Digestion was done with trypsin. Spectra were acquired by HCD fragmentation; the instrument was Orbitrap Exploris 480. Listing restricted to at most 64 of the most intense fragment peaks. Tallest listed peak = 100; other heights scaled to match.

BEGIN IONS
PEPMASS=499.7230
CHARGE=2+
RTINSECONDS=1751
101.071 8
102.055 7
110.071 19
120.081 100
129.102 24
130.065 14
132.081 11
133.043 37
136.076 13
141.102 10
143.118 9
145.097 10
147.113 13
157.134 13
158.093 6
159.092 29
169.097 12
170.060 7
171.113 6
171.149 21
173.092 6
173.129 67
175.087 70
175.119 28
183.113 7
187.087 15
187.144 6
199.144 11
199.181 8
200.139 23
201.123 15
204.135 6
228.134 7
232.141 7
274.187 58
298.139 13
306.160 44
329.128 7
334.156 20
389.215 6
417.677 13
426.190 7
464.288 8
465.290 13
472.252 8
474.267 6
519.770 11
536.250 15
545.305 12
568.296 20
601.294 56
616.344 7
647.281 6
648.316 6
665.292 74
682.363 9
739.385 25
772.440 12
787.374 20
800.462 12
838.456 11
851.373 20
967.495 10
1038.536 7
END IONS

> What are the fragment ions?
E immonium: 102.055
F immonium: 120.081
y1-NH3: 158.093
W immonium: 159.092
y1: 175.119
y2: 274.187
a2: 306.160
b2: 334.156
y3: 389.215
y6-NH3++: 417.677
y6++: 426.190
y4-CH4SO: 472.252
y4: 536.250
y5-CH4SO: 601.294
y5-H2O: 647.281
y5: 665.292
y6-CH4SO: 787.374
y6: 851.373

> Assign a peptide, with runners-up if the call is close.
  FWEM[Oxidation]DVR, probability 99%

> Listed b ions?
b2.

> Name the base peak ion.
At m/z 120.081: F immonium, corresponding to the immonium ion of phenylalanine.